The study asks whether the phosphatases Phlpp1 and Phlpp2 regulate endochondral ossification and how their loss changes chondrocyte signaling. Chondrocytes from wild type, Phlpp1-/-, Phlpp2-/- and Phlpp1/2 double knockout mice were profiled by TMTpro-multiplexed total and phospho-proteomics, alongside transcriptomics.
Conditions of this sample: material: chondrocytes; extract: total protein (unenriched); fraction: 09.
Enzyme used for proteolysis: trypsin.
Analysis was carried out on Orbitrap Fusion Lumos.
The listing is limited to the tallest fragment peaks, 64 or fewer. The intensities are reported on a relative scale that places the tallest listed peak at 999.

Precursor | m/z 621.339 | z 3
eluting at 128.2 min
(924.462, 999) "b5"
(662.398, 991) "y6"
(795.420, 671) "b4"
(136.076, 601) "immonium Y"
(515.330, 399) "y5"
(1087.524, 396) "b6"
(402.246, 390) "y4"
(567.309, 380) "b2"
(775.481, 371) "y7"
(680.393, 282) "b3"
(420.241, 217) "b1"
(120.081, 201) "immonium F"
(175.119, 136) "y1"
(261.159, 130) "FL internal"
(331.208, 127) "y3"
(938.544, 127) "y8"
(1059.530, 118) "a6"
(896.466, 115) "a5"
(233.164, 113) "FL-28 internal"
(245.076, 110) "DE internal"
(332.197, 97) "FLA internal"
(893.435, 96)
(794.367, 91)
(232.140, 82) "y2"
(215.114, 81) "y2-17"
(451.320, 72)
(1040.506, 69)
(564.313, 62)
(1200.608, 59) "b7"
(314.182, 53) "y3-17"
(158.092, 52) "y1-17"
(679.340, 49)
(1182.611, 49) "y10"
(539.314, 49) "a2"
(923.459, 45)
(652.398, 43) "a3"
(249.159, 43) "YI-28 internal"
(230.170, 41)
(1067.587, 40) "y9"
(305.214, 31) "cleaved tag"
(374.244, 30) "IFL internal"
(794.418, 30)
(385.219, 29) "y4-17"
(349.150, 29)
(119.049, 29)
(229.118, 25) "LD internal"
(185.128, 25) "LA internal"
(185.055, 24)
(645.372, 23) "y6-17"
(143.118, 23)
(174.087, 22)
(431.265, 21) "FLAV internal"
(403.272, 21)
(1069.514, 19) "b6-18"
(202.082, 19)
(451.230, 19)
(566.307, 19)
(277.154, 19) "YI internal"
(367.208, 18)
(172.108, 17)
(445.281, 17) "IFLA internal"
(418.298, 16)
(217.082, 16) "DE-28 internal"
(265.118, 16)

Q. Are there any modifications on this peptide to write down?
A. Yes. To be listed: a TMTpro tag on the N-terminus.

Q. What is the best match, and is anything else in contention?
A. (+304.21)-DFLDEYIFLAVGR (almost certain)

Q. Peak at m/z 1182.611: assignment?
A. That peak, m/z 1182.611, is y10: the last 10 residues (DEYIFLAVGR), charge 1+.

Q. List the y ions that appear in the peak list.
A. y1, y2, y3, y4, y5, y6, y7, y8, y9 and y10.

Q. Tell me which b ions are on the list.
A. b1, b2, b3, b4, b5, b6 and b7.

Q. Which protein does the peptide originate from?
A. Putative ATP-dependent RNA helicase Pl10 (D1Pas1, P16381), residues 394 to 406; the same sequence is also encoded elsewhere (other genes: 2).